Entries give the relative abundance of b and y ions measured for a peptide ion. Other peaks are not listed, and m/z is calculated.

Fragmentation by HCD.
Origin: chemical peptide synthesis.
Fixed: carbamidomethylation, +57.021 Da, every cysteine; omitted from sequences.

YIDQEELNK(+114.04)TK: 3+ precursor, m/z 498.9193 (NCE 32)
147.113   12 y_1
248.160   31 y_2
277.155   24 b_2
302.674   2 y_4^2+
359.216   2 y_5^2+
392.182   14 b_3
490.298   45 y_3
520.240   14 b_4
604.341   100 y_4
609.802   3 y_9^2+
649.283   21 b_5
717.425   50 y_5
778.325   10 b_6
846.468   22 y_6
975.511   25 y_7
1218.596   1 y_9

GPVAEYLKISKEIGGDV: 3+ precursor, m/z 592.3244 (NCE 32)
118.086   16 y_1
155.081   100 b_2
233.113   13 y_2
254.150   25 b_3
290.135   2 y_3
325.187   7 b_4
347.156   8 y_4
454.230   3 b_5
460.240   8 y_5
523.298   9 y_10^2+
579.840   3 y_11^2+
589.283   4 y_6
617.293   3 b_6
658.366   4 b_12^2+
661.372   13 y_12^2+
714.909   2 b_13^2+
717.378   10 y_7
725.893   13 y_13^2+
730.377   3 b_7
743.419   2 b_14^2+
761.412   60 y_14^2+
804.410   25 y_8
810.946   41 y_15^2+
829.443   7 b_16^2+
859.472   2 y_16^2+
917.494   23 y_9
1045.589   16 y_10
1058.588   2 b_10
1158.673   3 y_11
1321.736   2 y_12

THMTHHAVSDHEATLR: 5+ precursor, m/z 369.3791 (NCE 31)
175.119   100 y_1
239.114   50 b_2
288.203   48 y_2
310.154   2 y_8^3+
363.698   30 y_6^2+
370.154   26 b_3
373.164   41 b_6^2+
389.251   33 y_3
408.682   20 b_7^2+
418.853   9 b_11^3+
458.216   6 b_8^2+
460.288   48 y_4
461.867   4 b_12^3+
464.728   28 y_8^2+
471.202   6 b_4
549.781   2 y_10^2+
559.246   24 b_10^2+
589.330   37 y_5
608.261   19 b_5
618.310   4 y_11^2+
627.775   4 b_11^2+
726.389   6 y_6
928.448   2 y_8

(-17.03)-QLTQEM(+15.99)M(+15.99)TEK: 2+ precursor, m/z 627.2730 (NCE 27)
147.113   44 y_1
225.123   15 b_2
276.155   15 y_2
326.171   31 b_3
377.203   17 y_3
454.230   16 b_4
464.691   38 y_7^2+
515.215   66 y_8^2+
524.238   22 y_4
583.272   15 b_5
671.274   53 y_5
800.316   100 y_6
928.375   32 y_7

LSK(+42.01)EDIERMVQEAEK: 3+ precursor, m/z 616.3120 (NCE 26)
147.113   3 y_1
201.123   8 b_2
276.155   2 y_2
347.193   3 y_3
371.229   2 b_3
476.235   1 y_4
495.755   2 y_8^2+
500.271   1 b_4
507.267   1 b_8^2+
560.277   3 y_9^2+
604.294   4 y_5
615.298   1 b_5
616.819   10 y_10^2+
674.332   17 y_11^2+
686.350   2 b_11^2+
703.362   1 y_6
738.854   44 y_12^2+
750.872   2 b_12^2+
823.906   67 y_13^2+
867.422   100 y_14^2+

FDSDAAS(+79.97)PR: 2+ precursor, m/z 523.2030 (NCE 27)
175.119   15 y_1
263.103   91 b_2
272.172   58 y_2
350.135   12 b_3
439.170   16 y_3
510.207   17 y_4
581.244   42 y_5
607.236   8 b_6
696.271   28 y_6
783.303   100 y_7
898.330   40 y_8

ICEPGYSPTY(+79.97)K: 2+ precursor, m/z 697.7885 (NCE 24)
147.113   7 y_1
274.122   35 b_2
403.165   39 b_3
496.710   15 y_8^2+
557.239   2 b_5
561.231   8 y_9^2+
588.243   11 y_4
641.247   11 y_10^2+
675.275   16 y_5
720.302   6 b_6
807.334   2 b_7
895.360   7 y_7
904.387   2 b_8
992.412   100 y_8
1121.455   18 y_9

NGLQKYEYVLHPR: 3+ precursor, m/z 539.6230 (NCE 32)
175.119   15 y_1
205.119   12 y_3^2+
261.661   14 y_4^2+
272.172   74 y_2
285.156   3 b_3
311.195   6 y_5^2+
392.727   10 y_6^2+
409.231   81 y_3
457.248   3 y_7^2+
522.315   100 y_4
538.780   11 y_8^2+
602.827   5 y_9^2+
621.383   43 y_5
666.857   3 y_10^2+
704.373   7 b_6
751.909   3 y_12^2+
784.446   35 y_6
833.415   10 b_7
913.489   27 y_7
996.479   7 b_8
1076.552   24 y_8
1095.547   2 b_9

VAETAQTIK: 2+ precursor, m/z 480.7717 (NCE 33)
147.113   24 y_1
171.113   87 b_2
260.197   14 y_2
300.155   7 b_3
331.198   1 y_6^2+
361.245   39 y_3
401.203   2 b_4
489.303   20 y_4
560.340   37 y_5
661.388   73 y_6
790.430   100 y_7
861.468   88 y_8

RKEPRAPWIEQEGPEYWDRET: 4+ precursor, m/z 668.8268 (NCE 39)
120.066   14 y_1
285.203   7 b_2
334.204   3 b_5^2+
341.195   3 b_8^3+
369.722   3 b_6^2+
405.209   48 y_3
414.246   31 b_3
418.248   3 b_7^2+
421.903   2 b_10^3+
511.299   60 b_4
520.236   51 y_4
548.241   7 y_8^2+
567.830   41 b_9^2+
632.352   100 b_10^2+
667.400   6 b_5
696.381   48 b_11^2+
706.315   80 y_5
760.902   30 b_12^2+
789.413   70 b_13^2+
837.939   3 b_14^2+
869.379   69 y_6
902.460   19 b_15^2+
998.421   23 y_7
1095.474   14 y_8
1152.496   13 y_9

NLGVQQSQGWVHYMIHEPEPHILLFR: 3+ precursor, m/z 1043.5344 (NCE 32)
175.119   16 y_1
228.134   82 b_2
285.156   72 b_3
322.187   5 y_2
384.224   18 b_4
399.753   2 y_6^2+
435.271   4 y_3
448.279   8 y_7^2+
512.283   4 b_5
548.355   11 y_4
561.327   8 y_9^2+
640.341   4 b_6
661.440   4 y_5
694.378   6 y_11^2+
749.365   3 b_13^2+
750.920   3 y_12^2+
816.440   3 y_13^2+
895.551   41 y_7
897.972   7 y_14^2+
966.501   13 y_15^2+
1004.478   5 b_17^2+
1016.035   4 y_16^2+
1117.526   3 b_19^2+
1121.647   100 y_9
1197.601   4 b_11
1245.131   13 y_20^2+
1250.689   21 y_10
1309.160   4 y_21^2+
1334.660   3 b_12
1373.190   5 y_22^2+
1387.748   26 y_11
1451.234   7 y_24^2+
1497.723   3 b_13
1500.832   9 y_12
1631.873   8 y_13
1794.936   5 y_14

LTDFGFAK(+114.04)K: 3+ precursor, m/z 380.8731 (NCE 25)
147.113   10 y_1
215.139   30 b_2
230.648   3 y_3^2+
304.182   6 y_4^2+
330.166   10 b_3
389.251   26 y_2
406.227   19 y_6^2+
460.288   63 y_3
463.740   5 y_7^2+
477.234   7 b_4
514.264   13 y_8^2+
534.256   13 b_5
607.356   54 y_4
664.378   100 y_5
681.324   3 b_6
811.446   39 y_6
926.473   7 y_7